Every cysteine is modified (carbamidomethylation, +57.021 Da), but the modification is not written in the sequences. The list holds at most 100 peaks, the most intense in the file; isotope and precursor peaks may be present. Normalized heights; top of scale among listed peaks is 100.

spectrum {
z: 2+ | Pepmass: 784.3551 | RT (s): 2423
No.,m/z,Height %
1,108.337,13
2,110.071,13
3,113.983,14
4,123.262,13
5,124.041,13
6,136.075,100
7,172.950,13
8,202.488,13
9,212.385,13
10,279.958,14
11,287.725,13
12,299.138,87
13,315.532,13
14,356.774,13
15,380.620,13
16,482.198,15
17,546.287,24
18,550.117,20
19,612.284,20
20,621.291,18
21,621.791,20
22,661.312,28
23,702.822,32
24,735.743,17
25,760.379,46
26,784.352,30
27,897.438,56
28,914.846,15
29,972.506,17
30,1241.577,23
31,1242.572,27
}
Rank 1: YYGGTEHVDELER
Certainty: firm
Error: +0.4 ppm
Explained intensity: 69%
Bonds covered: 6 of 12
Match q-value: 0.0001
Precursor neutral mass: 1566.696 Da
Matched peaks: 136.075 imm. Y | 299.138 a2 | 897.438 y7 | 760.379 y6 | 702.822 y12^2+ | 784.352 prec^2+ | 661.312 y5 | 1242.572 y11 iso1 | 546.287 y4 | 1241.577 y11 | 621.791 y11^2+ iso1 | 612.284 y11-H2O^2+ | 621.291 y11^2+ | 110.071 imm. H

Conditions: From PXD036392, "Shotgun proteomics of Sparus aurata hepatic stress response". Species of origin: Sparus aurata. The digestion used trypsin. Source instrument: Q Exactive.